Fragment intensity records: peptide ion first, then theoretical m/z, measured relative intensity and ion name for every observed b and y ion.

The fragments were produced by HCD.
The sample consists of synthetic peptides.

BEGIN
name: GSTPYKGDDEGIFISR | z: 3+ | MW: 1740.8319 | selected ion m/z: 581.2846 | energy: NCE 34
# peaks
[145.061,2] b2
[175.119,12] y1
[261.655,6] y4++
[262.151,22] y2
[375.235,29] y3
[522.303,100] y4
[618.815,16] y11++
[635.388,9] y5
[692.409,27] y6
[700.346,6] y12++
[748.873,12] y13++
[821.452,8] y7
[921.395,4] b9
[936.479,4] y8
[1051.505,4] y9
[1107.459,9] b11
[1108.527,23] y10
[1236.622,7] y11
[1399.685,2] y12
END

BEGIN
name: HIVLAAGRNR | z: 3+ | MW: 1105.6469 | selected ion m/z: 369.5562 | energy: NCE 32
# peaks
[175.119,12] y1
[251.150,20] b2
[287.164,2] y5++
[289.162,3] y2
[322.683,6] y6++
[350.219,6] b3
[379.225,24] y7++
[428.759,100] y8++
[463.303,4] b4
[485.301,69] y9++
[502.284,2] y4
[534.340,3] b5
[573.322,3] y5
[644.359,8] y6
[757.443,6] y7
[856.511,2] y8
END

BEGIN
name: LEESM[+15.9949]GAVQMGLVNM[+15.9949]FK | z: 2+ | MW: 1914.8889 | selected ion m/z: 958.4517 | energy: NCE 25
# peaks
[147.113,27] y1
[243.134,33] b2
[294.181,27] y2
[372.177,27] b3
[459.209,11] b4
[555.260,96] y4
[606.244,11] b5
[654.328,38] y5
[663.265,18] b6
[729.351,15] y13++
[734.303,29] b7
[767.412,10] y6
[772.867,10] y14++
[824.433,67] y7
[833.371,74] b8
[955.474,73] y8
[961.430,21] b9
[1083.533,100] y9
[1092.470,22] b10
[1182.601,83] y10
[1253.638,15] y11
[1310.660,66] y12
[1361.644,12] b13
[1457.695,14] y13
END

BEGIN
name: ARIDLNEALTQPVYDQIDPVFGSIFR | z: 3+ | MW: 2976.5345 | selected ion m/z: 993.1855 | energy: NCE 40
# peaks
[175.119,19] y1
[322.187,3] y2
[341.230,2] b3
[406.717,3] b7++
[442.235,6] b8++
[456.257,4] b4
[522.303,3] y4
[549.301,3] b10++
[569.341,3] b5
[579.325,10] y5
[683.383,6] b6
[726.393,13] y6
[812.426,18] b7
[883.463,24] b8
[922.515,100] y8
[996.547,13] b9
[1037.542,16] y9
[1097.595,7] b10
[1150.625,4] y10
[1225.654,14] b11
[1261.650,3] y22++
[1278.684,8] y11
[1421.775,2] b13
[1556.774,6] y13
[1752.896,3] y15
END

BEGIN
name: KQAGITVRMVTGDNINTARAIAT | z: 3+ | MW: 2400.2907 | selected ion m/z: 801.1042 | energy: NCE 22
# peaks
[120.066,13] y1
[191.103,8] y2
[257.161,11] b2
[498.303,6] b5
[542.818,8] b10++
[593.342,7] b11++
[621.853,9] b12++
[679.366,25] b13++
[736.388,8] b14++
[792.930,22] b15++
[817.453,21] y8
[849.951,9] b16++
[952.505,17] y18++
[1037.557,24] y20++
[1044.580,11] y10
[1073.076,100] y21++
[1106.105,10] b21++
[1137.105,81] y22++
[1141.624,12] b22++
END

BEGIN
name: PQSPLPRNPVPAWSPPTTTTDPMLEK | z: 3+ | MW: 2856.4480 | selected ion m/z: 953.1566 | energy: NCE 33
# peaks
[147.113,8] y1
[226.119,46] b2
[276.155,9] y2
[313.151,39] b3
[389.239,9] y3
[445.746,15] b8++
[494.272,21] b9++
[523.287,5] b5
[543.806,18] b10++
[592.333,7] b11++
[617.333,99] y5
[627.851,7] b12++
[665.832,100] y12++
[732.360,5] y6
[764.407,9] b14++
[886.432,6] y16++
[890.484,16] b8
[934.455,11] y8
[1035.503,14] y9
[1086.605,48] b10
[1136.550,8] y10
[1233.603,32] y11
[1254.695,18] b12
[1273.160,6] y23++
[1330.656,67] y12
[1417.688,15] y13
[1440.775,9] b13
[1527.807,24] b14
[1771.857,8] y16
END

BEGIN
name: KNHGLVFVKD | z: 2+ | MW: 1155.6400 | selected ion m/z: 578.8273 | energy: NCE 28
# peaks
[134.045,4] y1
[243.145,16] b2
[262.140,95] y2
[325.193,3] b6++
[361.208,17] y3
[380.204,13] b3
[398.727,17] b7++
[437.226,3] b4
[448.261,25] b8++
[457.758,12] y8++
[508.277,17] y4
[512.309,47] b9++
[514.780,49] y9++
[550.310,10] b5
[607.345,7] y5
[649.378,25] b6
[720.429,2] y6
[777.451,18] y7
[796.446,36] b7
[895.515,100] b8
[914.509,24] y8
[1028.552,15] y9
END

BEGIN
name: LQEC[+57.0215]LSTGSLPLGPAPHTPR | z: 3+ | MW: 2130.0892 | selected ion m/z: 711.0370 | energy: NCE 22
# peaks
[175.119,6] y1
[242.150,70] b2
[272.172,9] y2
[304.169,4] y5++
[371.193,14] b3
[373.219,4] y3
[388.214,12] y7++
[416.725,15] y8++
[521.793,69] y10++
[531.223,10] b4
[607.331,14] y5
[621.851,6] y12++
[644.307,31] b5
[650.362,31] y13++
[700.886,29] y14++
[731.339,6] b6
[744.402,71] y15++
[775.421,48] y7
[800.944,20] y16++
[832.442,25] y8
[880.959,30] y17++
[945.481,100] y18++
[976.440,6] b9
[1042.579,26] y10
[1089.525,7] b10
END